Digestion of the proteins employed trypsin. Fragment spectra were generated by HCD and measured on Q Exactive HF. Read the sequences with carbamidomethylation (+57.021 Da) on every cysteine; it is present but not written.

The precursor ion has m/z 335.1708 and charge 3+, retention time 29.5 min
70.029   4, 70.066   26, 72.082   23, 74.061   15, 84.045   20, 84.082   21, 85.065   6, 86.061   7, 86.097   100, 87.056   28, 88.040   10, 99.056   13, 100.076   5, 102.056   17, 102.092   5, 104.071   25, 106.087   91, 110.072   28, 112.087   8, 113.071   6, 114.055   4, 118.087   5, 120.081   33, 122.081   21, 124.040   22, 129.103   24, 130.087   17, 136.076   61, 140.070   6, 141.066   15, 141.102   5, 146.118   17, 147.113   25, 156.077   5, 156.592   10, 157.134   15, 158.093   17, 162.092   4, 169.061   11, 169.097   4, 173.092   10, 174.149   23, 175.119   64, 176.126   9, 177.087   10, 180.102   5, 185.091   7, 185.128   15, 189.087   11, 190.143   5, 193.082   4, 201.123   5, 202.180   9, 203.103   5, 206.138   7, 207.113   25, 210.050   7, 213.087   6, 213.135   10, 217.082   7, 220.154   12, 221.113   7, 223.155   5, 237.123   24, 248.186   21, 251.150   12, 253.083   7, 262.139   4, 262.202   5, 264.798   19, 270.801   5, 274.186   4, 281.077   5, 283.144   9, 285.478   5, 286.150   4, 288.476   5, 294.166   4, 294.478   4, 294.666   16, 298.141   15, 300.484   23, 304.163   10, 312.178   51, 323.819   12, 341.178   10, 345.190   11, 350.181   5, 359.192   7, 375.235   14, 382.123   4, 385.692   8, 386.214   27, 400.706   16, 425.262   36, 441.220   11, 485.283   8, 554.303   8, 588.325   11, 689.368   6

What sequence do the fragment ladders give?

For the precursor at m/z 335.1708 in charge state 3+, the neutral mass is 1002.491 Da.

y ladder, starting at 19.018 for water plus a proton, read from the C-terminus:
y1 175.119: +156.101 = R
y2 312.178: +137.059 = H
y3 425.262: +113.084 = L/I
y4 588.325: +163.063 = Y
y5 689.368: +101.043 = T
Gap from the last y ion to MH+: 314.13 = tentatively Q + W, order unknown

Combined: (314.13 Da)TYLHR. These steps give only the mass of each gap. I and L are not distinguished.

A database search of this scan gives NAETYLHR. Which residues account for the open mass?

- NAE: calculated 314.123, observed 314.13
The whole peptide comes to 1002.488 Da, against 1002.491 measured.

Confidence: near certain, 98%
Assignments: 74.061 is imm. T; 84.045 is imm. E-H2O; 86.097 is imm. L/I; 87.056 is a(1); 102.056 is imm. E; 110.072 is imm. H; 112.087 is imm. R-NH3; 136.076 is imm. Y; 156.592 is y(2)²⁺; 158.093 is a(2); 169.061 is b(2)-NH3; 175.119 is y(1); 213.135 is y(3)²⁺; 286.150 is y(4)-NH3²⁺; 294.166 is y(2)-H2O; 294.666 is y(4)²⁺; 312.178 is y(2); 345.190 is y(5)²⁺; 400.706 is y(6)-H2O²⁺; 425.262 is y(3); 588.325 is y(4); 689.368 is y(5)